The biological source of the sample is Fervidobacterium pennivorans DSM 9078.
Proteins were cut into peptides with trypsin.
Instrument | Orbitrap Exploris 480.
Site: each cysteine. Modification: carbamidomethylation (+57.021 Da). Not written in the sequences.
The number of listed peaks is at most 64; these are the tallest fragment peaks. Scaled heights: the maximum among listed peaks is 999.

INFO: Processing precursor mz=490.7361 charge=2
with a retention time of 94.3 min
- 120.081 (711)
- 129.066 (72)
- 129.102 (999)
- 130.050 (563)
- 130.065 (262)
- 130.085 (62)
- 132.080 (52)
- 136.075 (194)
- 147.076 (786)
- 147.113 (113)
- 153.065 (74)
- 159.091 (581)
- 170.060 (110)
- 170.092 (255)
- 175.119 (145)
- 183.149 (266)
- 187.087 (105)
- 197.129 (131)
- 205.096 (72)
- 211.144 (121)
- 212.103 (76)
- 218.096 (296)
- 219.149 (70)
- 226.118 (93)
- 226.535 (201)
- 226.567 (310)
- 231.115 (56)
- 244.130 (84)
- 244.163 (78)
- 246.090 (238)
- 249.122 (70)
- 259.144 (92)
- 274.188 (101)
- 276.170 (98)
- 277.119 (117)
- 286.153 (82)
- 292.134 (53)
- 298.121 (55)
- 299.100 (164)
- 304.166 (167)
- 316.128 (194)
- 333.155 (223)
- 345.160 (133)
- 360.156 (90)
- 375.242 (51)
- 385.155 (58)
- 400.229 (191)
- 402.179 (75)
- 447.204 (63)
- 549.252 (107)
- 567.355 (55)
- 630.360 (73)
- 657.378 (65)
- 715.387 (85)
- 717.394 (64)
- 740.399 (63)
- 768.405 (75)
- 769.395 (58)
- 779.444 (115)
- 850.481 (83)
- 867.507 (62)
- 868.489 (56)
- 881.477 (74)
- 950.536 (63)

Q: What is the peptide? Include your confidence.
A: NMVGFVWQ
Conf.: 0.99
Lower-ranked matches: none close

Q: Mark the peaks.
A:
| m/z | ion |
|---|---|
| 147.076 | y1 +Q |
| 333.155 | y2 +W |
| 246.090 | b2 +NM |
| 345.160 | b3 +V |
| 402.179 | b4 +G |
| 549.252 | b5 +F |
| 129.066 | y1-H2O |
| 130.050 | y1-NH3 |
| 316.128 | y2-NH3 |
| 385.155 | b4-NH3 |
| 218.096 | a2 |
| 304.166 | internal VGF |
| 120.081 | F immonium |
| 159.091 | W immonium |